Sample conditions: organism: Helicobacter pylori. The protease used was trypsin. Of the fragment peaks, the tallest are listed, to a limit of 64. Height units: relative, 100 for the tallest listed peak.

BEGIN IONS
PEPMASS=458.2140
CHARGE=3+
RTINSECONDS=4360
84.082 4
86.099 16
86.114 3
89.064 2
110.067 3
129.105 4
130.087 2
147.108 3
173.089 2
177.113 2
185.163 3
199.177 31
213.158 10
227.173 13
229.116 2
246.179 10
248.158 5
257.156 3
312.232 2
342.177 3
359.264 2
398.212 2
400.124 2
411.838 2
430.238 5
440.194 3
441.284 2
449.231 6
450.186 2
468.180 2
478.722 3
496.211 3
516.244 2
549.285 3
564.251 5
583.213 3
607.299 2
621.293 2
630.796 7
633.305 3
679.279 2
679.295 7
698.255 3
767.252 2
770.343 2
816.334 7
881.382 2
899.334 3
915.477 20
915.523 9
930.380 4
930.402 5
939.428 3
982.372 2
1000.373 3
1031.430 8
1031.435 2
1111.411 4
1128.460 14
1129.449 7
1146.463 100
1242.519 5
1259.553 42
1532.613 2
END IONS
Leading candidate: IIDTNHDDSNTK - 99%
Mods: none; Monoisotopic mass: 1371.6266 Da; Precursor mass error: -4.7 ppm; Intensity explained: 62%; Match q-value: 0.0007; Order not fixed by the main ion series: S9-N10, T11-K12
Fragment annotation:
- Imm-L/I, 86.099
- y(1)-NH3+, 130.087
- y(3)-NH3++, 173.089
- a(2)+, 199.177
- b(2)+, 227.173
- int(ID), 229.116
- y(2)+, 248.158
- y(4)+, 449.231
- int(DTNH), 468.180
- y(5)+, 564.251
- y(6)+, 679.295
- y(7)+, 816.334
- y(8)+, 930.380
- y(9)+, 1031.435
- y(10)-H2O+, 1128.460
- y(10)-NH3+, 1129.449
- y(10)+, 1146.463
- y(11)-NH3+, 1242.519
- y(11)+, 1259.553